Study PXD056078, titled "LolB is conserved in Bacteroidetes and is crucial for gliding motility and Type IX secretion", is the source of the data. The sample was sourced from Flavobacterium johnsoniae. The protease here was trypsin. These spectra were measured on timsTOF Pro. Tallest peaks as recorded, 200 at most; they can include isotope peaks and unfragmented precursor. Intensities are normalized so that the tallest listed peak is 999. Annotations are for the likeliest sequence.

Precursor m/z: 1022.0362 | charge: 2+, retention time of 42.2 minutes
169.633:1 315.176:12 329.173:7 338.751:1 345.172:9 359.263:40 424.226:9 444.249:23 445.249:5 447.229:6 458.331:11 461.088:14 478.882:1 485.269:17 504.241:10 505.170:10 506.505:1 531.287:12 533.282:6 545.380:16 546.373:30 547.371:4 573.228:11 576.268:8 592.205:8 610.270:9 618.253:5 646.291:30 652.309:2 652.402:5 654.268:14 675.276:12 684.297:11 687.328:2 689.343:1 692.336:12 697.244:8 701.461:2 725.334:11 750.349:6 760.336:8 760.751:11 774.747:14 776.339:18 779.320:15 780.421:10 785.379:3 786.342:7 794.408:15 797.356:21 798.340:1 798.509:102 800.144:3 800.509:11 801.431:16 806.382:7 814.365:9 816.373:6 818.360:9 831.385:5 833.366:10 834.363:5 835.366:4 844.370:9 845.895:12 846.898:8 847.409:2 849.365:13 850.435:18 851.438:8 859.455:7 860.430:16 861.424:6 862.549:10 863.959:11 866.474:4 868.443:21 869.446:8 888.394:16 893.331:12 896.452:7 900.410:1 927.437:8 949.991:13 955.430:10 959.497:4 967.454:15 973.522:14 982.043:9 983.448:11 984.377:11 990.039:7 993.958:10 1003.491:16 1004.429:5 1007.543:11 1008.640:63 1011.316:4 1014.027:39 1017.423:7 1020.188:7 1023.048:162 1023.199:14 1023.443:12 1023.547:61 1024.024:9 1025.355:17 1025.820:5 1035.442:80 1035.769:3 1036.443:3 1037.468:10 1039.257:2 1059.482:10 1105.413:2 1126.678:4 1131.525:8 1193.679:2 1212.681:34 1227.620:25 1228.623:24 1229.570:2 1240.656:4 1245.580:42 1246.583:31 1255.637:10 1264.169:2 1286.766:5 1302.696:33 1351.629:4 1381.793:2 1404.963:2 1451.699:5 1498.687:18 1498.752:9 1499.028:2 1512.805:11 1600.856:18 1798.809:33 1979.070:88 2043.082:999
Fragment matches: 359.263 = y3 | 458.331 = y4 | 701.461 = y7 | 798.509 = y8 | 1008.640 = y10 | 1212.681 = y12 | 1512.805 = y15 | 345.172 = b4 | 444.249 = b5 | 531.287 = b6 | 646.291 = b7 | 760.336 = b8 | 831.385 = b9 | 888.394 = b10 | 1035.442 = b11 | 1245.580 = b13 | 1498.687 = b16 | 814.365 = b9-NH3 | 1017.423 = b11-H2O | 990.039 = precursor-CH4SO^2 | 2043.082 = precursor | 445.249 = b5 isotope | 1036.443 = b11 isotope | 1246.583 = b13 isotope
Peptide: VSGTVSDNAGM[+15.9949]PLPGVSVLVK, probability 0.90
Mods: oxidation on M11
Molecular formula: C88H151N23O30S
Matched intensity: 53%
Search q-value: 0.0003
Neutral mass: 2042.058 Da